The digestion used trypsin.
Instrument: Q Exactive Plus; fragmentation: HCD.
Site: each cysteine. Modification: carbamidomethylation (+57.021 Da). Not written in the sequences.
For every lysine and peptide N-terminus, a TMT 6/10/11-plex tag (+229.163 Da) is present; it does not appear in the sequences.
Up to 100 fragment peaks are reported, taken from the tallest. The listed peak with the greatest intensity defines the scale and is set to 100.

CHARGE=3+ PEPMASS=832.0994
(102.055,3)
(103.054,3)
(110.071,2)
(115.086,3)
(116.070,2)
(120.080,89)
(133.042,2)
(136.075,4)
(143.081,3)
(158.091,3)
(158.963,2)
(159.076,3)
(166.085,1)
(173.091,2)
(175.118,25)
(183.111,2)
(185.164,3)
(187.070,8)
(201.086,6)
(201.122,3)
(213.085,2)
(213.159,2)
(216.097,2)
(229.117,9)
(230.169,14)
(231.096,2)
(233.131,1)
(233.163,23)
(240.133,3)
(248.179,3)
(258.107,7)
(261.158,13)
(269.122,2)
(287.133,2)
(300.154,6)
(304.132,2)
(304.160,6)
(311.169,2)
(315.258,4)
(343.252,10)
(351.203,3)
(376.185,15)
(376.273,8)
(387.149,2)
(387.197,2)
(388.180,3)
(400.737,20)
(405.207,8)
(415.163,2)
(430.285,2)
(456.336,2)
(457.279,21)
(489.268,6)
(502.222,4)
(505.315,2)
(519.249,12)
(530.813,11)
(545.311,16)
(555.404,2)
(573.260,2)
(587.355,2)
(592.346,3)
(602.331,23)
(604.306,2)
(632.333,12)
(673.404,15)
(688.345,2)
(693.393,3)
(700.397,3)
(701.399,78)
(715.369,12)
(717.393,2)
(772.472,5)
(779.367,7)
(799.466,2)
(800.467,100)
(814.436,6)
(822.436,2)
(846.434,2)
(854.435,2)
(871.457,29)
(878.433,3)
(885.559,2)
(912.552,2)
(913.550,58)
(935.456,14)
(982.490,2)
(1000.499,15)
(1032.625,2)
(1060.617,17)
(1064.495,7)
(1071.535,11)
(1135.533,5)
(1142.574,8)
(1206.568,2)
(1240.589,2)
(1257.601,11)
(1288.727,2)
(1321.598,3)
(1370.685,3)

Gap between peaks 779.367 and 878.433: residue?
A gap of 99.066 fits valine (V), residue mass 99.068.

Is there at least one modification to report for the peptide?
Yes, specifically oxidation on M16.

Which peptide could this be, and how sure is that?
{"ISDGVVLFIDAAEGVM[Oxidation]LNTER": "very strong, 99%"}

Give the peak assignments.
175.118 [y1] | 304.160 [y2] | 405.207 [y3] | 519.249 [y4] | 632.333 [y5] | 779.367 [y6] | 878.433 [y7] | 935.456 [y8] | 1064.495 [y9] | 1135.533 [y10] | 1206.568 [y11] | 1321.598 [y12] | 343.252 [b1] | 430.285 [b2] | 545.311 [b3] | 602.331 [b4] | 701.399 [b5] | 800.467 [b6] | 913.550 [b7] | 1060.617 [b8] | 1288.727 [b10] | 158.091 [y1-NH3] | 287.133 [y2-NH3] | 387.197 [y3-H2O] | 388.180 [y3-NH3] | 502.222 [y4-NH3] | 715.369 [y6-CH4SO] | 814.436 [y7-CH4SO] | 871.457 [y8-CH4SO] | 1000.499 [y9-CH4SO] | 1071.535 [y10-CH4SO] | 1142.574 [y11-CH4SO] | 1257.601 [y12-CH4SO] | 1370.685 [y13-CH4SO] | 315.258 [a1] | 673.404 [a5] | 772.472 [a6] | 885.559 [a7] | 1032.625 [a8] | 115.086 [internal AA-CO] | 143.081 [internal AA] | 159.076 [internal DA-CO] | 173.091 [internal AE-CO] | 185.164 [internal VL-CO] | 187.070 [internal DA] | 201.086 [internal AE] | 201.122 [internal ID-CO] | 213.085 [internal TE-H2O] | 213.159 [internal VL] | 216.097 [internal NT] | 229.117 [internal ID] | 231.096 [internal TE] | 233.163 [internal LF-CO] | 258.107 [internal DAA] | 261.158 [internal LF] | 300.154 [internal IDA] | 304.132 [internal GVM[Oxidation]] | 376.185 [internal FID] | 387.149 [internal DAAE] | 489.268 [internal LFID] | 102.055 [imm E] | 120.080 [imm F] | 230.169 [whole tag]